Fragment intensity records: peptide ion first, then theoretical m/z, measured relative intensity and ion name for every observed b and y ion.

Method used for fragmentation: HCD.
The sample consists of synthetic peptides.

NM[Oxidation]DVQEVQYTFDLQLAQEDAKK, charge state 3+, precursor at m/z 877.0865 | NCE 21
147.113 [3.8][y1] 262.086 [74.0][b2] 275.208 [1.7][y2] 346.245 [4.0][y3] 377.113 [37.8][b3] 451.751 [2.5][y8^2] 461.272 [3.0][y4] 476.181 [62.4][b4] 515.780 [2.6][y9^2] 572.322 [6.0][y10^2]
590.314 [3.7][y5] 604.240 [18.2][b5] 629.836 [2.3][y11^2] 703.370 [4.0][y12^2] 718.373 [6.8][y6] 733.282 [11.3][b6] 753.894 [10.1][y13^2] 789.410 [12.2][y7] 832.351 [14.0][b7] 835.425 [19.4][y14^2]
899.455 [42.2][y15^2] 902.494 [8.4][y8] 948.989 [42.9][y16^2] 960.409 [5.7][b8] 1013.510 [52.7][y17^2] 1030.553 [4.6][y9] 1077.539 [100.0][y18^2] 1123.472 [2.6][b9] 1127.073 [24.6][y19^2] 1143.637 [3.2][y10]
1184.587 [78.6][y20^2] 1224.520 [1.3][b10] 1258.664 [2.2][y11] 1371.589 [1.0][b11] 1405.732 [2.0][y12] 1486.615 [1.7][b12] 1506.780 [2.0][y13] 1599.700 [0.8][b13] 1669.843 [1.2][y14]

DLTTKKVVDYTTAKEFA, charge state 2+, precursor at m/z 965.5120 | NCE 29
229.118 [12.0][b2] 330.166 [10.1][b3] 431.214 [3.2][b4] 494.261 [21.2][y4] 559.309 [5.0][b5] 565.298 [10.4][y5] 666.346 [6.1][y6] 683.367 [4.0][b12^2] 687.404 [11.5][b6] 718.885 [6.1][b13^2]
767.393 [5.7][y7] 782.933 [36.9][b14^2] 786.472 [14.3][b7] 847.454 [100.0][b15^2] 851.457 [6.7][y15^2] 885.540 [14.4][b8] 907.999 [12.8][y16^2] 920.988 [61.9][b16^2] 930.457 [21.7][y8] 1000.567 [18.8][b9]
1045.484 [9.7][y9] 1144.552 [8.1][y10] 1163.631 [6.0][b10] 1243.620 [5.5][y11] 1264.678 [6.5][b11] 1365.726 [4.3][b12] 1371.715 [5.6][y12] 1436.763 [8.2][b13]

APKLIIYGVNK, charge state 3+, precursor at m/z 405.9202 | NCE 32
147.113 [13.3][y1] 169.097 [8.2][b2] 261.156 [72.1][y2] 290.658 [8.0][y5^2] 297.192 [12.9][b3] 360.224 [13.9][y3] 410.276 [59.5][b4] 417.246 [89.4][y4] 523.360 [100.0][b5] 580.309 [79.6][y5]
636.444 [29.8][b6] 693.393 [9.1][y6] 806.477 [2.9][y7] 919.561 [3.5][y8]

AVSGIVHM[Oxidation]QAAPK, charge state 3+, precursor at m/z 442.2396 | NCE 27
147.113 [2.2][y1] 171.113 [24.2][b2] 244.166 [28.9][y2] 258.145 [13.5][b3] 315.166 [0.3][b4] 315.203 [4.3][y3] 331.171 [0.2][y6^2] 386.240 [1.4][y4] 399.700 [10.7][y7^2] 428.250 [0.3][b5]
449.234 [13.7][y8^2] 470.239 [0.1][b9^2] 505.776 [3.4][y9^2] 514.298 [2.1][y5] 534.287 [11.5][y10^2] 541.277 [0.1][b11^2] 577.803 [100.0][y11^2] 627.337 [4.7][y12^2] 661.334 [5.5][y6] 798.393 [9.1][y7]
897.461 [3.4][y8] 939.472 [0.1][b9] 1010.509 [0.6][b10]

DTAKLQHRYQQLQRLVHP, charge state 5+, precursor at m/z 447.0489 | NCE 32
116.071 [100.0][y1] 217.082 [7.9][b2] 253.130 [3.9][y2] 375.224 [1.2][y6^2] 416.214 [0.8][b4] 431.767 [1.9][y7^2] 479.941 [2.1][y11^3] 495.796 [1.5][y8^2] 525.627 [7.9][y12^3] 529.298 [2.1][b5]
568.313 [9.9][y13^3] 589.652 [8.4][b14^3] 606.008 [16.5][y14^3] 627.346 [5.5][b15^3] 648.706 [7.4][y15^3] 660.369 [8.2][b16^3] 787.937 [1.8][y12^2] 851.966 [4.7][y13^2]

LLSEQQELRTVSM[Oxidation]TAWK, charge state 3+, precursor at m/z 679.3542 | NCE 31
147.113 [6.8][y1] 227.175 [20.1][b2] 314.207 [3.1][b3] 333.192 [14.8][y2] 404.229 [3.1][y3] 505.277 [2.7][y4] 548.284 [0.9][y9^2] 604.826 [5.4][y10^2] 652.312 [1.0][y5] 669.348 [4.9][y11^2]
733.377 [8.0][y12^2] 739.344 [5.6][y6] 797.406 [13.0][y13^2] 838.413 [1.2][y7] 861.928 [10.9][y14^2] 905.444 [100.0][y15^2] 939.460 [1.5][y8] 961.986 [13.7][y16^2]

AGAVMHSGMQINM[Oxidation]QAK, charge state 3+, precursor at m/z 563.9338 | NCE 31
129.066 [95.0][b2] 147.113 [68.3][y1] 200.103 [74.4][b3] 218.150 [34.6][y2] 346.208 [10.3][y3] 485.715 [8.7][b10^2] 493.244 [13.8][y4] 567.271 [8.8][b6] 599.279 [12.4][b12^2] 607.287 [99.3][y5]
630.795 [62.6][y11^2] 654.303 [8.8][b7] 696.315 [62.9][y12^2] 711.324 [33.5][b8] 720.371 [66.0][y6] 745.849 [60.0][y13^2] 781.368 [47.8][y14^2] 809.879 [100.0][y15^2] 842.365 [47.6][b9] 848.429 [13.2][y7]
970.423 [45.8][b10] 1036.491 [12.7][y9] 1123.523 [36.3][y10]

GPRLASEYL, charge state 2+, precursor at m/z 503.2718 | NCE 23
132.102 [29.6][y1] 291.672 [0.3][b6^2] 295.165 [36.9][y2] 311.183 [1.6][b3] 356.193 [8.5][b7^2] 437.725 [30.0][b8^2] 495.304 [8.8][b5] 511.240 [1.0][y4] 582.336 [6.1][b6] 695.361 [0.5][y6]
711.378 [100.0][b7] 851.462 [0.4][y7] 874.442 [72.4][b8]